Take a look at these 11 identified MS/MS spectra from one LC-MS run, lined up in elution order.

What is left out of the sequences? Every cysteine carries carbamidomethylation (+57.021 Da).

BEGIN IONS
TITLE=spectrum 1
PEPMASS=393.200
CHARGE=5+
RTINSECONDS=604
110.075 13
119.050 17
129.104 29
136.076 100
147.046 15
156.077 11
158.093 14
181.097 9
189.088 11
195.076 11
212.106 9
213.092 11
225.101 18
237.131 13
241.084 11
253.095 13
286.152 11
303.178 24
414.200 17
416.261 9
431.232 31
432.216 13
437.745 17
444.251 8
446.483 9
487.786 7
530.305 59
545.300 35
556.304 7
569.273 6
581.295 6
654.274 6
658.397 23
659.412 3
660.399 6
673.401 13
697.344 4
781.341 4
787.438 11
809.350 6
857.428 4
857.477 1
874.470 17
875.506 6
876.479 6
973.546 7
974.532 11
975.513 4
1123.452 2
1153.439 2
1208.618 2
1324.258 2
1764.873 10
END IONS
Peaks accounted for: y2 +QR at 303.178, y3 +Q at 431.232, y4 +V at 530.305, y5 +K at 658.397, y6 +E at 787.438, y7 +S at 874.470, y7^2 at 437.745, y8 +V at 973.546, y1-NH3 at 158.093, y2-NH3 at 286.152, y10-NH3 at 1208.618, internal TS at 189.088, immonium Y at 136.076
Putative IDs:
* YQETSKDHVSEKVQQR - 90%
Cleavages seen: 7 of 15 | Protein's organism: Oryctolagus cuniculus

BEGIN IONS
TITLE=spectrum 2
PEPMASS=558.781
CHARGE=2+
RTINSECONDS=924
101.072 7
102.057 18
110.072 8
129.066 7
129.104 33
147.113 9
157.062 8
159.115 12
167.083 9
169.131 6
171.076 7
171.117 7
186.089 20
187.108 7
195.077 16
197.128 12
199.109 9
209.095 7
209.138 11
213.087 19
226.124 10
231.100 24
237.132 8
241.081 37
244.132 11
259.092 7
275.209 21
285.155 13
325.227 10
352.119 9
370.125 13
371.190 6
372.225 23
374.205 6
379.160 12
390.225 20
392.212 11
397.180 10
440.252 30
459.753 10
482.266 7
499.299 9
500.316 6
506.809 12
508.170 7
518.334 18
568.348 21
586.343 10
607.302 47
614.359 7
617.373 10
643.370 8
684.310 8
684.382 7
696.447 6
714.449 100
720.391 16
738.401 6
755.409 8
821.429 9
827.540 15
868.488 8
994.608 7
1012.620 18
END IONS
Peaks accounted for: y1 +K at 147.113, y4 +GTS at 392.212, y6 +SQ at 607.302, y7 +I at 720.391, y8 +T at 821.429, y9^2 +P at 459.753, y1-H2O at 129.104, y4-H2O at 374.205, b4-H2O at 379.160, a2 at 171.076, immonium Q at 101.072
Putative IDs:
* (pyro)-QSPTISQGTSK - 90%
Cleavages seen: 6 of 10 | Protein's organism: Oryctolagus cuniculus

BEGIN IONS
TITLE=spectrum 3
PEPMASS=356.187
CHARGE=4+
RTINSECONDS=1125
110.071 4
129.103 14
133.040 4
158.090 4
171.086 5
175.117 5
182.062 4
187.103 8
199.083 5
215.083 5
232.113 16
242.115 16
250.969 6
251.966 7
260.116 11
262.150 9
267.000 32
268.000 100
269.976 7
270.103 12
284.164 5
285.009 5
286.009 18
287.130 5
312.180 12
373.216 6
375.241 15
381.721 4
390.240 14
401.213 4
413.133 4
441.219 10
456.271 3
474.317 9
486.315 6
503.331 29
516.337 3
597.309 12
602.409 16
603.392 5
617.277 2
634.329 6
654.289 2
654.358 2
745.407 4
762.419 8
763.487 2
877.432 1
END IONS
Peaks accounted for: y3 +SRK at 390.240, y4 +L at 503.331, y5 +V at 602.409, y6 +C at 762.419, y6^2 at 381.721, y10^2 at 597.309, y1-H2O at 129.103, y3-NH3 at 373.216, y6-NH3 at 745.407
Putative IDs:
* IDTACVCVLSRK - 90%
Cleavages seen: 5 of 11 | Protein's organism: Oryctolagus cuniculus

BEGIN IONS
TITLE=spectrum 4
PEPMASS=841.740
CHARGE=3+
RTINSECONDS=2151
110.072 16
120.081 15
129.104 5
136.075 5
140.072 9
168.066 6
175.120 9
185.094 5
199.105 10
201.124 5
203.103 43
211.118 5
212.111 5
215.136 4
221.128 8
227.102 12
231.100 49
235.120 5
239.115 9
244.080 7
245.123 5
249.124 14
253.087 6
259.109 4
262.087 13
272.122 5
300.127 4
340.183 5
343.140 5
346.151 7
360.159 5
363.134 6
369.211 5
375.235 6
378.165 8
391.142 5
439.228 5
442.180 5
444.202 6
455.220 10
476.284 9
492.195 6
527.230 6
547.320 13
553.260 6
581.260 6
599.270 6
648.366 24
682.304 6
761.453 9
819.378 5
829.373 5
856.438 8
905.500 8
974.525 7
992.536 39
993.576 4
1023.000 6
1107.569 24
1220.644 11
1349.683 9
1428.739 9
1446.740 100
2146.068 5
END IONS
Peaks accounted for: y1 +R at 175.120, y3 +IS at 375.235, y4 +T at 476.284, y5 +A at 547.320, y6 +T at 648.366, y7 +L at 761.453, y9 +GS at 905.500, y10 +S at 992.536, y11 +D at 1107.569, y12 +I at 1220.644, y13 +E at 1349.683, y14 +P at 1446.740, y19^2 at 1023.000, y20 +T at 2146.068, b2 +TE at 231.100, b3 +F at 378.165, y2-NH3 at 245.123, y10-H2O at 974.525, y14-H2O at 1428.739, b3-H2O at 360.159, b15-H2O^2 at 829.373, a2 at 203.103, internal PE-CO at 199.105, internal TV at 201.124, internal TH-CO at 211.118, internal FT-CO at 221.128, internal PE at 227.102, internal HP at 235.120, internal TH at 239.115, internal FT at 249.124, internal TC at 262.087, internal TCT at 363.134, internal TVTH at 439.228, internal PEIDSG at 599.270, immonium H at 110.072, immonium F at 120.081
Putative IDs:
* TEFTCTVTHPEIDSGSLTATISR - 99%
Cleavages seen: 15 of 22 | Protein's organism: Oryctolagus cuniculus

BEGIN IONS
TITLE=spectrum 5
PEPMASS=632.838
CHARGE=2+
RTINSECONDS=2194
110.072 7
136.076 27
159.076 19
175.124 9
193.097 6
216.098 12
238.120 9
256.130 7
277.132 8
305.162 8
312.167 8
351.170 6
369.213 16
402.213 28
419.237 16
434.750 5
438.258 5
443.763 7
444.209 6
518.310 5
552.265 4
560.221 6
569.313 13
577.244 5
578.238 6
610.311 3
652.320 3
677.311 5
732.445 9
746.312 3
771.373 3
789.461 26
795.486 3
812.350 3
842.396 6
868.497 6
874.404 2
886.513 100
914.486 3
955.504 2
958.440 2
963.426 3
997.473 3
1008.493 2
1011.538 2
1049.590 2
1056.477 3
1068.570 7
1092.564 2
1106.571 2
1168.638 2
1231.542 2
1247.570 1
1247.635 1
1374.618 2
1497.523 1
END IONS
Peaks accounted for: y3 +PFR at 419.237, y4 +V at 518.310, y6 +TL at 732.445, y7 +G at 789.461, y8 +P at 886.513, y8^2 at 443.763, y9 +Y at 1049.590, b2 +SA at 159.076, b3 +G at 216.098, y2-NH3 at 305.162, y3-NH3 at 402.213, y8-H2O at 868.497, y8-H2O^2 at 434.750, internal PGT-H2O at 238.120, internal PGT at 256.130, internal PGTL at 369.213, immonium Y at 136.076
Putative IDs:
* SAGYPGTLVPFR - 99%
Cleavages seen: 7 of 11 | Protein's organism: Oryctolagus cuniculus

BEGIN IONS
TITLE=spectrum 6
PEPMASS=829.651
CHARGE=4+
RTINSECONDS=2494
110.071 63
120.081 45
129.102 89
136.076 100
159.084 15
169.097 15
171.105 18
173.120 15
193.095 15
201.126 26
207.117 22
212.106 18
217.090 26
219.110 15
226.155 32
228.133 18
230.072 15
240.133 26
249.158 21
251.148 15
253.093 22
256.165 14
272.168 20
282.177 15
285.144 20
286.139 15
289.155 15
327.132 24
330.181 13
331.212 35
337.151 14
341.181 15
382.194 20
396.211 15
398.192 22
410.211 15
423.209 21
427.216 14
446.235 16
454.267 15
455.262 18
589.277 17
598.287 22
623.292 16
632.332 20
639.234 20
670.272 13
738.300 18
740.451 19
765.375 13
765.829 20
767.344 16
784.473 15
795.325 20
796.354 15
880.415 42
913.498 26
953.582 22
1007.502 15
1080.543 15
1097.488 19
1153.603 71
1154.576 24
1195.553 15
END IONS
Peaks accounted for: y6 at 740.451, y10 at 1153.603, b6 at 765.375, b7 +D at 880.415, b9 +VT at 1080.543, b10 +D at 1195.553, b10^2 at 598.287, b13^2 +YGD at 765.829, y1-H2O at 129.102, b10-H2O^2 at 589.277, internal GDL at 286.139, internal PND at 327.132, immonium H at 110.071, immonium F at 120.081, immonium Y at 136.076
Putative IDs:
* LKEQEHDVTDYGDLSFADVPNDSPFHIVK - 90%
Cleavages seen: 7 of 28 | Protein's organism: Oryctolagus cuniculus

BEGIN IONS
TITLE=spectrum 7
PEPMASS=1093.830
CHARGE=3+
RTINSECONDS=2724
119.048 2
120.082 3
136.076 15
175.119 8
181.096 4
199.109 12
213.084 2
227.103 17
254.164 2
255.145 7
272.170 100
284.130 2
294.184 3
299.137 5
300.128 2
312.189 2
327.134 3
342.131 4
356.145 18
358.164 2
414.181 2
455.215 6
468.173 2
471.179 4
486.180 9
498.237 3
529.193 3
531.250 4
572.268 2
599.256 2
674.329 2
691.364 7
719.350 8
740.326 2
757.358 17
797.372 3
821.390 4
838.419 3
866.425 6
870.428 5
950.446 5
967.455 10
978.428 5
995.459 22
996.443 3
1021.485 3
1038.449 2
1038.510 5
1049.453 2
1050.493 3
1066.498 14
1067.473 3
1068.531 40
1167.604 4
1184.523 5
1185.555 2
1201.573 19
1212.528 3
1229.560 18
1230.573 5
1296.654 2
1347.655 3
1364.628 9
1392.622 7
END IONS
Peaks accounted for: y1 +R at 175.119, y2 +P at 272.170, y5 +GSD at 531.250, y7 +PE at 757.358, y8 +L at 870.428, y10 +PT at 1068.531, y11 +V at 1167.604, y12 +E at 1296.654, b6 at 572.268, b7 +F at 719.350, b8 +F at 866.425, b9 +E at 995.459, b9^2 at 498.237, b10 +A at 1066.498, b11 +Y at 1229.560, b12 +Y at 1392.622, y2-H2O at 254.164, y2-NH3 at 255.145, y7-NH3 at 740.326, b3-NH3 at 284.130, b9-NH3 at 978.428, b10-NH3 at 1049.453, b11-NH3 at 1212.528, a8 at 838.419, a11 at 1201.573, a12 at 1364.628, internal PT-H2O at 181.096, internal PT at 199.109, internal PE at 227.103, internal YY-CO at 299.137, internal YY at 327.134, internal DPE at 342.131, internal PEE at 356.145, internal EEV at 358.164, internal PEEV at 455.215, internal PEGSD at 486.180, internal YYSD at 529.193, immonium F at 120.082, immonium Y at 136.076, b11 M+1 at 1230.573
Putative IDs:
* RSGPSSFFEAYYYSDPEEVPTLPEGSDPR - 99%
Cleavages seen: 15 of 28 | Protein's organism: Oryctolagus cuniculus

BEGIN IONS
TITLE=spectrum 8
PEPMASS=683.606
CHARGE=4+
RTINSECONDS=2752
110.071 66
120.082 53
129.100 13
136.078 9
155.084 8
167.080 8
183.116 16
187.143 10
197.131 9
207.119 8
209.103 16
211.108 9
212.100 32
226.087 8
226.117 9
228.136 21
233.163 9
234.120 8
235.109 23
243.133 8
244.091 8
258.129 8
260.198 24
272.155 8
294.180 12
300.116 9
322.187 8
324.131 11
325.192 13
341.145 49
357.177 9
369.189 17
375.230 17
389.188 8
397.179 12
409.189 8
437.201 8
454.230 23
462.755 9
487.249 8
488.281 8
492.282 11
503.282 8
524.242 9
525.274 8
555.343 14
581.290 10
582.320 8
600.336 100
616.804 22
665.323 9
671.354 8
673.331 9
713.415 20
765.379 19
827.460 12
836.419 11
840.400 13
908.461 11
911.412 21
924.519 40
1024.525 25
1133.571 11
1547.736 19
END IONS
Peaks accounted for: y2 +LK at 260.198, y3 +D at 375.230, y4 +Q at 503.282, y5 +P at 600.336, y6 +L at 713.415, y7 +N at 827.460, y8 +P at 924.519, y8^2 at 462.755, b4 at 397.179, b5 +K at 525.274, b8 +DAE at 840.400, b9 +A at 911.412, b10 +L at 1024.525, b11^2 +H at 581.290, b12^2 +A at 616.804, b15 +LSD at 1547.736, y1-H2O at 129.100, y5-H2O at 582.320, b15-H2O^2 at 765.379, a4 at 369.189, internal AH at 209.103, internal PQ at 226.117, internal NL at 228.136, internal QD at 244.091, internal ALH at 322.187, internal PQD at 341.145, internal QDL at 357.177, internal LPQD at 454.230, internal PNLPQD at 665.323, immonium H at 110.071, immonium F at 120.082
Putative IDs:
* TSAHKDAEALHALSDFIPNLPQDLK - 99%
Cleavages seen: 15 of 24 | Protein's organism: Oryctolagus cuniculus

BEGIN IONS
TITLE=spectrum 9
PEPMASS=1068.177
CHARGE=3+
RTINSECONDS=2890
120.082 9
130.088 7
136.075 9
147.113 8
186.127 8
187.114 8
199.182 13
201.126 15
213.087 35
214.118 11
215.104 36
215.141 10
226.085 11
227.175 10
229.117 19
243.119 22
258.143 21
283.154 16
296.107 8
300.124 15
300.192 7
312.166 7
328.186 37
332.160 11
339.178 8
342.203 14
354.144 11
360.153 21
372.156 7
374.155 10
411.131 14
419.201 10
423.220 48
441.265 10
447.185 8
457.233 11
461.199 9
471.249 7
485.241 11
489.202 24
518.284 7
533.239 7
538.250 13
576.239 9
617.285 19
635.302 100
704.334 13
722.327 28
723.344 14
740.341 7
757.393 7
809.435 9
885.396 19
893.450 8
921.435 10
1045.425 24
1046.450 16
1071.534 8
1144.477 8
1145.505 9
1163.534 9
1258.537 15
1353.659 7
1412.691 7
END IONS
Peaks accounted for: y1 +K at 147.113, y3 +FE at 423.220, y4 +D at 538.250, y5 +P at 635.302, y6 +S at 722.327, y7 +Y at 885.396, y8 +C at 1045.425, y9 +V at 1144.477, y10 +N at 1258.537, b2 +VD at 215.104, b3 +I at 328.186, b4 +L at 441.265, y1-NH3 at 130.088, y2-H2O at 258.143, y5-H2O at 617.285, y6-H2O at 704.334, a3 at 300.192, internal PD at 213.087, internal VN at 214.118, internal IL at 227.175, internal DI at 229.117, internal DIL at 342.203, internal PDF at 360.153, internal CYS at 411.131, internal SPDF at 447.185, immonium F at 120.082, immonium Y at 136.075
Putative IDs:
* VDILENQLM(ox)DNRFQLVNVCYSPDFEK - 90%
Cleavages seen: 12 of 25

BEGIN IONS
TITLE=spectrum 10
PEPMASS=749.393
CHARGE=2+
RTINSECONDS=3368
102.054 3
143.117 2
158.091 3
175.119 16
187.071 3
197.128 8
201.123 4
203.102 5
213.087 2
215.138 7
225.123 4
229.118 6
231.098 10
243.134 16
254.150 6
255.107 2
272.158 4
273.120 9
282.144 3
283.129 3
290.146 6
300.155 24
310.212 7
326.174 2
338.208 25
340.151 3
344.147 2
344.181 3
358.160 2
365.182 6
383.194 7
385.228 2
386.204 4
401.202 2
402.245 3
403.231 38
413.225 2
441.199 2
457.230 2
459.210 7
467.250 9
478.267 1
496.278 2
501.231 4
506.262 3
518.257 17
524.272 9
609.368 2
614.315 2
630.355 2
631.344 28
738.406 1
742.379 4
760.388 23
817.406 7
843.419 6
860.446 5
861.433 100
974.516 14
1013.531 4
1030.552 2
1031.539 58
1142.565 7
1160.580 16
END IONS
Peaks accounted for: y1 +R at 175.119, y2 +D at 290.146, y3 +L at 403.231, y4 +D at 518.257, y5 +L at 631.344, y6 +E at 760.388, y7 +T at 861.433, y8 +I at 974.516, y9 +G at 1031.539, y10 +E at 1160.580, b2 +(pyro)-QL at 225.123, b3 +L at 338.208, b4 +E at 467.250, b5 +G at 524.272, b7 +IT at 738.406, y1-NH3 at 158.091, y2-NH3 at 273.120, y3-NH3 at 386.204, y4-NH3 at 501.231, y5-NH3 at 614.315, y6-H2O at 742.379, y7-H2O at 843.419, y9-H2O at 1013.531, y10-H2O at 1142.565, b5-H2O at 506.262, a2 at 197.128, a3 at 310.212, a5 at 496.278, internal EG at 187.071, internal LD-CO at 201.123, internal TE-CO at 203.102, internal TE-H2O at 213.087, internal IT at 215.138, internal LD at 229.118, internal TE at 231.098, internal LE at 243.134, internal LEG-H2O at 282.144, internal LEG at 300.155, internal ITE-H2O at 326.174, internal ELD-H2O at 340.151, internal DLD at 344.147, internal ITE at 344.181, internal ELD at 358.160, internal EGIT at 401.202, internal LDLD at 457.230, internal TELD at 459.210, immonium E at 102.054
Putative IDs:
* (pyro)-QLLEGITELDLDR - 99%
Cleavages seen: 11 of 12 | Protein's organism: Oryctolagus cuniculus

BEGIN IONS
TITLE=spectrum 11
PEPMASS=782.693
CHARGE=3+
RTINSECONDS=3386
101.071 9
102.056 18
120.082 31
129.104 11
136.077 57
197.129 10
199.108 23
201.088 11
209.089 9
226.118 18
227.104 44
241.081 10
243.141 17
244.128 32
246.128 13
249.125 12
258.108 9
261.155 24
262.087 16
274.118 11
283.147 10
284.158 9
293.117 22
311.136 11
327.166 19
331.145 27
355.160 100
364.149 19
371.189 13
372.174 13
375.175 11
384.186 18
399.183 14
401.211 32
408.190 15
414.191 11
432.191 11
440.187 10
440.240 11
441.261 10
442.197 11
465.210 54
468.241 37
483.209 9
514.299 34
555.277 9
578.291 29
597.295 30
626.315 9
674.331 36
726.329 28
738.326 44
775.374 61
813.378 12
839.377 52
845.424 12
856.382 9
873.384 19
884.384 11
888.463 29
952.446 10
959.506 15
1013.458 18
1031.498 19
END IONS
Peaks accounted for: y2 +NK at 261.155, y3 +M(ox) at 408.190, y4 +G at 465.210, y5 +L at 578.291, y6 +C at 738.326, y7 +T at 839.377, y8 +L at 952.446, b6 at 626.315, b8 +EE at 884.384, y2-NH3 at 244.128, y4-CH4SO at 401.211, y5-CH4SO at 514.299, y6-CH4SO at 674.331, y7-CH4SO at 775.374, y8-CH4SO at 888.463, b9-H2O at 1013.458, internal CLG at 331.145, internal PEQ at 355.160, internal YEA at 364.149, internal EQL at 371.189, internal LEE at 372.174, internal TCLG at 432.191, internal PEQL at 468.241, internal PEQLEE at 726.329, immonium Q at 101.071, immonium E at 102.056, immonium F at 120.082, immonium Y at 136.077
Putative IDs:
* ASPEQLEEFYEALTCLGM(ox)NK - 90%
Cleavages seen: 9 of 19 | Protein's organism: Oryctolagus cuniculus

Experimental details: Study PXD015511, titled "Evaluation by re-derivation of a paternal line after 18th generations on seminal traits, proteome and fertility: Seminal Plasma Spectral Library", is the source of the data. Sample: Oryctolagus cuniculus. Conditions of this sample: strain: paternal line R; material: seminal plasma; extract: 1D SDS-PAGE gel slices, in-gel trypsin digest. The protease used was trypsin. Recorded on TripleTOF 5600.